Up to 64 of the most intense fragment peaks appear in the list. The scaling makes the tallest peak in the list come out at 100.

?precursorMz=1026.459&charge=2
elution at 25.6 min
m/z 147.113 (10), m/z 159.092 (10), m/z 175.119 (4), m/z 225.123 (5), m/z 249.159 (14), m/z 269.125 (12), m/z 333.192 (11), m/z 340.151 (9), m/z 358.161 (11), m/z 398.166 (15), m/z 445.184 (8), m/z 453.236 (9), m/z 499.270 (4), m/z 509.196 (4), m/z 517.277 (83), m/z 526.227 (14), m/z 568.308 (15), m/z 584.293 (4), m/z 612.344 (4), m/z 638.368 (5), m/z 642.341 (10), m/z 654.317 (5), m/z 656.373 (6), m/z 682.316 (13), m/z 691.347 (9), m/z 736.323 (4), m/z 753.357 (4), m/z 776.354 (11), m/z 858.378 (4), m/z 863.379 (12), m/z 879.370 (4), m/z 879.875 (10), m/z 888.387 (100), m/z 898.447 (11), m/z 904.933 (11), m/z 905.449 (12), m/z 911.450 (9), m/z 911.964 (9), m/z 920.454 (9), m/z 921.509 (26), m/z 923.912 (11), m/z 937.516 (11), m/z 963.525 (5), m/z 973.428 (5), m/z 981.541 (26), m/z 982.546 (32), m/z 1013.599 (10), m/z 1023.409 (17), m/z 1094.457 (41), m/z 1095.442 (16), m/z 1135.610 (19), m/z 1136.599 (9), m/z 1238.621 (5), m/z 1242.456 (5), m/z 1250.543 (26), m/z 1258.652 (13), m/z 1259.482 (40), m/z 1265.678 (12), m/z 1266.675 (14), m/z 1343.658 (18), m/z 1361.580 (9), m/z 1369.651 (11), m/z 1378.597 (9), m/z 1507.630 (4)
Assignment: YLPGNEQGVAC(cam)SGSDPSWK, 99%
PTMs: carbamidomethylation on C11; Matched intensity: 46%; Protein match: Probable cytosolic iron-sulfur protein assembly protein CIAO1 (CIAO1, O76071); Organism: Homo sapiens; Measured neutral mass: 2050.903 Da; Order not shown by the fragments: Y1-L2, P3-N5, G8-V9, G13-D15, P16-S17
Annotation: [(147.113, "y1"), (333.192, "y2"), (517.277, "y4"), (776.354, "y7"), (863.379, "y8"), (1023.409, "y9"), (1094.457, "y10"), (1250.543, "y12"), (1378.597, "y13"), (1507.630, "y14"), (888.387, "y17++"), (499.270, "y4-H2O"), (1361.580, "y13-NH3"), (879.370, "y17-H2O++"), (879.875, "y17-NH3++"), (249.159, "a2"), (269.125, "internal PGN"), (398.166, "internal PGNE"), (526.227, "internal PGNEQ"), (159.092, "W immonium")]

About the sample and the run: Source organism: Homo sapiens. The sample: run type: fraction series; strain: Hep3B; material: cells; health: hepatocellular carcinoma; method: Q Exactive, data-dependent LC-MS/MS; fraction: fraction 1. Tandem mass spectra were obtained by HCD.